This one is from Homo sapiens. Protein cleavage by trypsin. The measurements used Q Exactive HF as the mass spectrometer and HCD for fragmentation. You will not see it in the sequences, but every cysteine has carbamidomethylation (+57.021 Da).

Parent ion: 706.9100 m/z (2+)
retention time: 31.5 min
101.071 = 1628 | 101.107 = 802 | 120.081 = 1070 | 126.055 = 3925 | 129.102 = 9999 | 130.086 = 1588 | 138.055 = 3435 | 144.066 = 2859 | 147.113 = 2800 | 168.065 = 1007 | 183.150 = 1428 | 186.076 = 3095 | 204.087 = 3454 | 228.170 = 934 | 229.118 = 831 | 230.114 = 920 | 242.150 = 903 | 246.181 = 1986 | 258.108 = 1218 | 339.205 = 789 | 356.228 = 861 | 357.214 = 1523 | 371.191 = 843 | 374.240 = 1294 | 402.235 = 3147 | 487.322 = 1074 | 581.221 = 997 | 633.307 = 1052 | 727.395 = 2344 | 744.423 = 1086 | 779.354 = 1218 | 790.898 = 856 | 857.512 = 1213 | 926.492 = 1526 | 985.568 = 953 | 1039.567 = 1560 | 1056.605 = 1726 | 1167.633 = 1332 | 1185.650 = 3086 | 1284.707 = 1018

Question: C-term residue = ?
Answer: The residue is lysine (K).

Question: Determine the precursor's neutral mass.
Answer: It is 1411.805 Da, since (m/z − 1.00728) × 2 gives that value.

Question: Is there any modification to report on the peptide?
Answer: Modifications to report: none.

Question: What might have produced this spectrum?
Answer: KVEAQLQELQVK, confident

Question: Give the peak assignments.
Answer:
147.113	y1
246.181	y2
374.240	y3
487.322	y4
744.423	y6
857.512	y7
985.568	y8
1056.605	y9
1185.650	y10
1284.707	y11
228.170	b2
357.214	b3
926.492	b8
1039.567	b9
1167.633	b10
129.102	y1-H2O
130.086	y1-NH3
356.228	y3-H2O
727.395	y6-NH3
339.205	b3-H2O
101.107	a1
371.191	int LQE
101.071	Q immonium

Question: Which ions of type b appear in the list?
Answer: b2, b3, b8, b9 and b10.

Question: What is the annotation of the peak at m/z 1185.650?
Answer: Peak m/z 1185.650 -> y10: the last 10 residues (EAQLQELQVK), charge 1+.